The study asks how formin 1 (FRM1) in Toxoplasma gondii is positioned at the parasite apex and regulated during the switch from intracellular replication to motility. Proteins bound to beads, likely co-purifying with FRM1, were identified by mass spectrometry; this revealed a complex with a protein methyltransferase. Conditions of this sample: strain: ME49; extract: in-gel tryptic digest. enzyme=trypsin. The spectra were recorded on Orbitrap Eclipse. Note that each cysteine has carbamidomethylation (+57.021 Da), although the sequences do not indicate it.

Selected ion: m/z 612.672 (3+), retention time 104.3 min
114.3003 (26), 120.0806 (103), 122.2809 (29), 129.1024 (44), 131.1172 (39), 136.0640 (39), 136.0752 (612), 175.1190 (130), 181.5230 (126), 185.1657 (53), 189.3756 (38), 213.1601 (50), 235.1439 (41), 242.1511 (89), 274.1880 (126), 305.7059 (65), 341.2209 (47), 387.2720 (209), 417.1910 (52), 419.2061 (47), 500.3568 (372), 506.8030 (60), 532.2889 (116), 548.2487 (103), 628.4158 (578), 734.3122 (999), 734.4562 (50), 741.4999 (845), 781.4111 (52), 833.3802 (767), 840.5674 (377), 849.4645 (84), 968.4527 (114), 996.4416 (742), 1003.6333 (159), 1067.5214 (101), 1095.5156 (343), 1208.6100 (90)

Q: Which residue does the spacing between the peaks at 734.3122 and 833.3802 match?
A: Gap 99.0680: valine (V), residue mass 99.0684.

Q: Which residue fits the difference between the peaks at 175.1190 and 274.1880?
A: Spacing 99.0690 -> valine (V), residue mass 99.0684.

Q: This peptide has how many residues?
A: Residues: 15.

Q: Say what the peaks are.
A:
175.1190	y1 +R
274.1880	y2 +V
387.2720	y3 +L
500.3568	y4 +L
628.4158	y5 +Q
741.4999	y6 +I
840.5674	y7 +V
1003.6333	y8 +Y
419.2061	b3 +RFD
548.2487	b4 +E
734.3122	b6 +AD
833.3802	b7 +V
417.1910	b7++
996.4416	b8 +Y
1095.5156	b9 +V
968.4527	a8
1067.5214	a9
185.1657	int. VI-CO
213.1601	int. VI
242.1511	int. IQ
341.2209	int. VIQ
120.0806	Imm-F
136.0752	Imm-Y

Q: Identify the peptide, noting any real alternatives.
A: RFDEADVYVIQLLVR, probability 99%

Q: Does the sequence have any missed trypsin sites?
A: Missed sites: 1, after R1.